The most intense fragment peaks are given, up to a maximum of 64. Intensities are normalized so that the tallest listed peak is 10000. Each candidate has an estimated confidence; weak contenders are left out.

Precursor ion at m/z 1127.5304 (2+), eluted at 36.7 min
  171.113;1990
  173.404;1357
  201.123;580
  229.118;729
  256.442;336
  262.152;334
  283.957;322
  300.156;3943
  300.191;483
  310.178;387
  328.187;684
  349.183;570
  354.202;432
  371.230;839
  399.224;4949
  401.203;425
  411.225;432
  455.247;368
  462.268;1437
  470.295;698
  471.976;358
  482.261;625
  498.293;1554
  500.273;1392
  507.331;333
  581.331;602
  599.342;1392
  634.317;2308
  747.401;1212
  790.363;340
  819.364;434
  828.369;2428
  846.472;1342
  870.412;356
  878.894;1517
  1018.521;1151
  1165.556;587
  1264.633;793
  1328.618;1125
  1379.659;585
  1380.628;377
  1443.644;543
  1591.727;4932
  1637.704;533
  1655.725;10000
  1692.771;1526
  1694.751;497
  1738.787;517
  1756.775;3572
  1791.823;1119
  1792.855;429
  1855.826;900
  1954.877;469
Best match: AVEVVTPDDYM(ox)GDVIGDLSSR, confident, 99%
Modifications: oxidation on M11 | Molecular formula: C95H152N24O37S | Monoisotopic mass: 2253.0471 Da | Share of listed intensity explained: 82% | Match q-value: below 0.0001 | Source protein: Elongation factor G (fusA2, A0A0D8FXL9) | Location: 608-628 | Measured neutral mass: 2253.046 Da | Cleavage: one end was not made by the enzyme | Order not fixed by the main ion series: A1-V2, P7-D8, G12-D13, G16-D17, S20-R21
What each peak is:
b2	171.113
internal VT	201.123
internal VE	229.118
y2	262.152
b3	300.156
internal VVT	300.191
internal VEV-H2O	310.178
internal VEV	328.187
y3	349.183
a4	371.230
b4	399.224
y4	462.268
a5	470.295
b5	498.293
b6-H2O	581.331
b6	599.342
y6	634.317
y7	747.401
y15-H2O++	819.364
y15++	828.369
y8	846.472
y16++	878.894
y10	1018.521
y11	1165.556
y12	1328.618
y13	1443.644
y15-CH4SO	1591.727
y15-H2O	1637.704
y15	1655.725
y16-CH4SO	1692.771
y16	1756.775
y17	1855.826

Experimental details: Organism of origin: Ferrimicrobium acidiphilum DSM 19497. Conditions of this sample: strain: DSM 19497; material: cells. The proteins underwent trypsin digestion. The mass spectrometer used was Orbitrap Fusion, with HCD as the fragmentation method.